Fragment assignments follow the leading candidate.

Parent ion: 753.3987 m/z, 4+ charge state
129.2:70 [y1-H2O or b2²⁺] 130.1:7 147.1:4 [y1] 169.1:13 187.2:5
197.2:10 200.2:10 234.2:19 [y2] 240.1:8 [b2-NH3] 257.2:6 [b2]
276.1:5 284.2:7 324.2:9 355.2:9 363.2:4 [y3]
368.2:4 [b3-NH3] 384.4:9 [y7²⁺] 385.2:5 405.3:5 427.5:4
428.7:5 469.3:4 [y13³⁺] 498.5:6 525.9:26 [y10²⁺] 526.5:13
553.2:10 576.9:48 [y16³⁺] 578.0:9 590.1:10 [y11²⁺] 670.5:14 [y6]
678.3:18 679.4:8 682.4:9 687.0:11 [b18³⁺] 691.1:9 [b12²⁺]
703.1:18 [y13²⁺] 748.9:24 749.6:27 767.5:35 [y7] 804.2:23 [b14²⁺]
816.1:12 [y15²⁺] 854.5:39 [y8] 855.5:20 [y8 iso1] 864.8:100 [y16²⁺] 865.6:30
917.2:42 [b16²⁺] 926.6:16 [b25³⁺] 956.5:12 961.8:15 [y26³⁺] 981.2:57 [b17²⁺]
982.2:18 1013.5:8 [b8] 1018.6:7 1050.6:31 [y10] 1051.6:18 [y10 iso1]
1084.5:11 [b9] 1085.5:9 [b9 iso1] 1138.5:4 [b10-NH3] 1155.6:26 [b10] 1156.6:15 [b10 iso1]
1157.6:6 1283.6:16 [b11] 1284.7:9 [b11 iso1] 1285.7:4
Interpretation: KQQQLEEEAAKPPEPEKPVSPPPIESK (secure, 99%)
Modified residues: none | Elemental formula: C133H216N34O45 | Cleavages seen: 17 of 26 | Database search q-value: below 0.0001 | Precursor neutral mass: 3009.566 Da | Order taken from the database: Q3-E8, P13-E14, P15-E16, P22-I24

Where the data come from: The biological material was derived from Mus musculus. enzyme=trypsin. Measured on Orbitrap Fusion (HCD). Expect fragment mass errors of up to 0.5 m/z.